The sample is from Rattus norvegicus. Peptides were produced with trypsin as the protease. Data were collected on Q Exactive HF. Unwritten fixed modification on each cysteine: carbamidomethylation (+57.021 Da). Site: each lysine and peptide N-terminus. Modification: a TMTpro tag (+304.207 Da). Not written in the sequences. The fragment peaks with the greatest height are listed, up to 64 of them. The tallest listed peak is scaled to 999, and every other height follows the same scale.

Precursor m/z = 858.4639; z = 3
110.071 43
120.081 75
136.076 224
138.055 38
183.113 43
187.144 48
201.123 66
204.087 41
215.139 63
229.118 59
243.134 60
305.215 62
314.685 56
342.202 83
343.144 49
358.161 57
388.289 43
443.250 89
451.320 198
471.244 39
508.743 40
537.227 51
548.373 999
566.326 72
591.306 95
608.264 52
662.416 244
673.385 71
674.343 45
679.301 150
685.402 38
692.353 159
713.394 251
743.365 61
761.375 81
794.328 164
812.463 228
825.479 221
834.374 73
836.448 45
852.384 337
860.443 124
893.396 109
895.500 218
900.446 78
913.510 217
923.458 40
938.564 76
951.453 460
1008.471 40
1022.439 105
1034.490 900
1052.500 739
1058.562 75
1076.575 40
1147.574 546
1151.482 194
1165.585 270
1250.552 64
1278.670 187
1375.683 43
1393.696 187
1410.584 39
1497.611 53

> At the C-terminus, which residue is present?
Lysine [K].

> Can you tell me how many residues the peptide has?
Length: 17 residues.

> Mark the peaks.
451.320 y1 +K
548.373 y2 +P
662.416 y3 +N
825.479 y4 +Y
938.564 y5 +L
591.306 b3 +NGD
692.353 b4 +T
852.384 b5 +C
951.453 b6 +V
1052.500 b7 +T
1165.585 b8 +L
1278.670 b9 +L
1393.696 b10 +D
674.343 b4-H2O
834.374 b5-H2O
1034.490 b7-H2O
1147.574 b8-H2O
1375.683 b10-H2O
923.458 a6
183.113 int(VT-H2O)
187.144 int(TL-CO)
201.123 int(VT)
215.139 int(TL)
229.118 int(LD)
243.134 int(LE)
342.202 int(LLD)
358.161 int(DLE)
443.250 int(TLLD)
471.244 int(LDLE)
136.076 imm(Y)
305.215 intact tag

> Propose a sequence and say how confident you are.
NGDTCVTLLDLELYNPK (confidence 0.99)

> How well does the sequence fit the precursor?
The calculated m/z comes out at 858.4641, for an error of -0.2 ppm.